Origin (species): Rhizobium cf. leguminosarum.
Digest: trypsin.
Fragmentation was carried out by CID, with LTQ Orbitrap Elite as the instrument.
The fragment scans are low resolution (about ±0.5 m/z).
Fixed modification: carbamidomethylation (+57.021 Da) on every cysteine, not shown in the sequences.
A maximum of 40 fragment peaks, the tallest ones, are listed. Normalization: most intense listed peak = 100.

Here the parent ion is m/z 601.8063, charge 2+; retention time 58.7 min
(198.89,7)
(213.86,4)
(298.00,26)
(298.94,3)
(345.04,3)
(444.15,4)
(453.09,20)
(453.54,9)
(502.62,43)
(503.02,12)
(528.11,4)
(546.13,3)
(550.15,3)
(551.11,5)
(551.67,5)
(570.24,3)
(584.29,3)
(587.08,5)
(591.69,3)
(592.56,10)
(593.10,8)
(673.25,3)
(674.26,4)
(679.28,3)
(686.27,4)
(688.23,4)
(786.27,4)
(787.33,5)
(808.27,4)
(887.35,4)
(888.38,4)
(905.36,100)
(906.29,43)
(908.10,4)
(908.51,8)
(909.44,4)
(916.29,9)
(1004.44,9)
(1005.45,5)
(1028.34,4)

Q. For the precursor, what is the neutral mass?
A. (m/z − 1.00728) × 2 = 1201.598 Da.

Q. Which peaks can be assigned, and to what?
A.
  550.15 y4
  679.28 y5
  808.27 y6
  905.36 y7
  453.09 y7++
  1004.44 y8
  502.62 y8++
  198.89 b2
  298.00 b3
  1028.34 b9
  887.35 y7-H2O
  592.56 precursor-H2O++
  906.29 y7 isotope
  1005.45 y8 isotope

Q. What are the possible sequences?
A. TPVPEEIFDR
ID confidence: 0.99
Close rivals: nothing close

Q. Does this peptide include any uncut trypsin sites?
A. No site was missed.

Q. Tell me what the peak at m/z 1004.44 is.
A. The ion at m/z 1004.44 is y8, corresponding to the last 8 residues (VPEEIFDR), charge 1+.

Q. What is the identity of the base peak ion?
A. The peak at m/z 905.36 comes from y7, that is, the last 7 residues (PEEIFDR), charge 1+.

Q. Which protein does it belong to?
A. Anthranilate synthase (A4A59_30900, A0A154IAN2, Rhizobium leguminosarum), residues 560 to 569 (not unique: other genes encoding it, 21).